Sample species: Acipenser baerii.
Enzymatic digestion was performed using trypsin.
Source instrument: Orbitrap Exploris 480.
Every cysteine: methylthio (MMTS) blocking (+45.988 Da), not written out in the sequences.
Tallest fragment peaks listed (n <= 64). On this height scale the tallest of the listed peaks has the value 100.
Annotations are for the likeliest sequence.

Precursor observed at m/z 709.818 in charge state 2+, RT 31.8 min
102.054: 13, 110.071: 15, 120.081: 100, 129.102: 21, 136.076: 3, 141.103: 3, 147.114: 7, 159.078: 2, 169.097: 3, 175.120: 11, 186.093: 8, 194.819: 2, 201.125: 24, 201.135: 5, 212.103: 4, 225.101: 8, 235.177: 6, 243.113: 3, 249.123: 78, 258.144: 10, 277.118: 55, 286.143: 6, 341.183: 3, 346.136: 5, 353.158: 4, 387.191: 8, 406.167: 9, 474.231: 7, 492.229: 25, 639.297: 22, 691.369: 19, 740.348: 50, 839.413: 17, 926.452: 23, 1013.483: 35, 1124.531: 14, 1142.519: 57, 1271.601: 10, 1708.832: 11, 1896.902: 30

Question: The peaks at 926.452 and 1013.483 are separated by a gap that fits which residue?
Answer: The residue matching the gap of 87.031 is serine (S), residue mass 87.032.

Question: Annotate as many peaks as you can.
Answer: 147.114 = y1 +K, 492.229 = y4 +SEE, 639.297 = y5 +F, 740.348 = y6 +T, 839.413 = y7 +V, 926.452 = y8 +S, 1013.483 = y9 +S, 1142.519 = y10 +E, 277.118 = b2 +FE, 406.167 = b3 +E, 129.102 = y1-H2O, 258.144 = y2-H2O, 387.191 = y3-H2O, 1124.531 = y10-H2O, 249.123 = a2, 201.125 = internal VT, 102.054 = imm E, 120.081 = imm F

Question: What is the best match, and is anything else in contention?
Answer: FEESSVTFSEEK (0.99)

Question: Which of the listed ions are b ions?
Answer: b2 and b3.